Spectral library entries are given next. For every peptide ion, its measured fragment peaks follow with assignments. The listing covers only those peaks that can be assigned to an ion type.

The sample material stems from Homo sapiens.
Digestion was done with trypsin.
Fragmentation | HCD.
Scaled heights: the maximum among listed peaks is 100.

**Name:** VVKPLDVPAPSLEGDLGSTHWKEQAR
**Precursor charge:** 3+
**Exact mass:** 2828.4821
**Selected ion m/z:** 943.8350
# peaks
1040.019,100 [y19++]
1252.143,90 [y23++]
877.788,36 [y24+++]
326.171,31 [int PLD]
955.972,29 [y17++]
425.239,24 [int PLDV]
1089.551,23 [y20++]
171.149,17 [a2]
751.469,16 [b7]
228.171,12 [int VK]
1199.589,12 [y10]
1312.676,12 [y11]
817.433,10 [y6]
199.144,9 [b2]
656.840,9 [y11++]
175.119,9 [y1]
1484.713,9 [y13]
631.353,9 [y5]
652.404,9 [b6]
1910.952,9 [y17]
1147.054,9 [y21++]
183.149,8 [int PL-CO]
503.260,8 [y4]
327.239,7 [b3]
2079.019,6 [y19]
211.144,6 [int PL]
954.487,6 [y7]
1243.631,6 [y23-NH3++]
1613.758,6 [y14]
374.214,5 [y3]
593.329,5 [int PLDVPA]
1055.541,5 [y8]
1203.608,5 [y22++]
938.491,5 [b19++]
599.269,4 [int PSLEGD]
110.071,4 [Imm-H]
1143.569,4 [y9 13C]
454.266,4 [int KPLD]
1142.566,4 [y9]
ID confidence: 0.99

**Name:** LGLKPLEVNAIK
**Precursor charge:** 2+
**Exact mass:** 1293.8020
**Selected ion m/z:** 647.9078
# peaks
129.102,100 [y1-H2O]
883.523,73 [y8]
624.334,14 [int PLEVNA]
147.113,12 [y1]
340.186,10 [int PLE]
242.186,9 [y2-H2O]
171.113,9 [b2]
1035.617,8 [b10]
439.254,8 [int PLEV]
130.086,7 [y1-NH3]
850.538,7 [b8]
506.312,7 [y9++]
445.276,7 [y4]
751.470,6 [b7]
544.345,6 [y5]
553.297,6 [int PLEVN]
260.196,5 [y2]
673.387,5 [y6]
866.505,4 [y8-NH3]
786.470,4 [y7]
865.512,4 [y8-H2O]
482.795,4 [b9++]
442.265,4 [y8++]
1011.620,4 [y9]
183.149,3 [int PL-CO]
964.575,3 [b9]
284.197,3 [b3]
185.127,3 [int AI]
331.233,3 [y3]
299.171,3 [int NAI]
285.155,3 [int VNA]
211.144,3 [int PL]
412.291,2 [b4]
518.314,2 [b10++]
299.207,2 [int GLK]
214.119,2 [int VN]
186.087,2 [int NA]
ID confidence: 0.99